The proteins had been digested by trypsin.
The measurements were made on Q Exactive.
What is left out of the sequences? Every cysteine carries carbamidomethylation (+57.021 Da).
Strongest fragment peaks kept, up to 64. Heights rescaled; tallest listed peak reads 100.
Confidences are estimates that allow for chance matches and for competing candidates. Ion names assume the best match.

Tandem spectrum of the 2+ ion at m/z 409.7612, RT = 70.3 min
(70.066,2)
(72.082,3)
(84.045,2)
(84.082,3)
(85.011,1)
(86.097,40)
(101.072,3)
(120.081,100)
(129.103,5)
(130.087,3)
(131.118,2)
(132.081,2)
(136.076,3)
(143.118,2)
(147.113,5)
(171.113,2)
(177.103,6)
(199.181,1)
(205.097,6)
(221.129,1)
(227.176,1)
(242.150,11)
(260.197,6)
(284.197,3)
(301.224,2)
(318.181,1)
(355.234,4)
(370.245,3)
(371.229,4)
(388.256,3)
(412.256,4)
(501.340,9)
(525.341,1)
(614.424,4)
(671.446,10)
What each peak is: 147.113 y1+; 260.197 y2+; 388.256 y3+; 501.340 y4+; 614.424 y5+; 671.446 y6+; 205.097 b2+; 318.181 b3+; 129.103 y1-H2O+; 130.087 y1-NH3+; 370.245 y3-H2O+; 371.229 y3-NH3+; 177.103 a2+; 143.118 internal GI-CO; 171.113 internal GI; 199.181 internal IL-CO; 227.176 internal IL; 242.150 internal LQ; 284.197 internal GIL; 355.234 internal ILQ; 412.256 internal GILQ; 84.045 imm. Q-NH3; 84.082 imm. K-NH3; 86.097 imm. L/I; 101.072 imm. Q; 120.081 imm. F
Match: FGILQIK (prob. 0.35); else FGIQLIK (prob. 0.25); else GLFLQLK (prob. 0.15)